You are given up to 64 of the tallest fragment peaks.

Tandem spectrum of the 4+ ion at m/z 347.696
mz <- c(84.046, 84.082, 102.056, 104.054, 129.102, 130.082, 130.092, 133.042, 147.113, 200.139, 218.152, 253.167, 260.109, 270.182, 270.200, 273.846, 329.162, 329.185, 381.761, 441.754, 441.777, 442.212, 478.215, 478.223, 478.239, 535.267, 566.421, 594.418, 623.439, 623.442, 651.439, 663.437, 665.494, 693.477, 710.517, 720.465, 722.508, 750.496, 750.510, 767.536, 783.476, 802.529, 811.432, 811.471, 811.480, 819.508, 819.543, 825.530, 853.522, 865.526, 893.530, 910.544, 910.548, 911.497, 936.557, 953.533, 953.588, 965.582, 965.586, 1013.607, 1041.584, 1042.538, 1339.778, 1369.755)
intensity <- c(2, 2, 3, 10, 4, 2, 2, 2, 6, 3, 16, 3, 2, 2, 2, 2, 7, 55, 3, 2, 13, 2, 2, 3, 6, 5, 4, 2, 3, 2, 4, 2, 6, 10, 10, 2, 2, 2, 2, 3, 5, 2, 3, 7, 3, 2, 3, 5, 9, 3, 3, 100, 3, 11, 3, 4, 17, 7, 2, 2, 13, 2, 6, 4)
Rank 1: IRKPVVC(cam)GMEAK
Est. probability: 0.99
Formula: C59H106N18O16S2
Bonds covered: 8 of 11
Precursor neutral mass: 1386.755 Da
Order not fixed by the main ion series: I1-R2, K3-V5
Fragment assignments:
* 84.046 = imm(E-H2O)
* 84.082 = imm(K-NH3)
* 102.056 = imm(E)
* 104.054 = imm(M)
* 129.102 = y1-H2O
* 130.092 = y1-NH3
* 133.042 = imm(C(cam))
* 147.113 = y1
* 200.139 = y2-H2O
* 218.152 = y2
* 253.167 = b2-NH3
* 260.109 = internal-VC(cam)
* 270.200 = b2
* 329.185 = y3-H2O
* 478.239 = y4
* 535.267 = y5
* 566.421 = a5
* 594.418 = b5
* 665.494 = a6
* 693.477 = b6
* 825.530 = a7
* 853.522 = b7
* 893.530 = b8-NH3
* 910.544 = b8
* 1041.584 = b9

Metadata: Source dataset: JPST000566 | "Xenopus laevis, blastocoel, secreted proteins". Sample organism: Xenopus laevis. NanoLC-MS/MS with miniaturized spray columns on Orbitrap Fusion Lumos, TripleTOF 5600 or Q Exactive. Digestion of the proteins employed trypsin.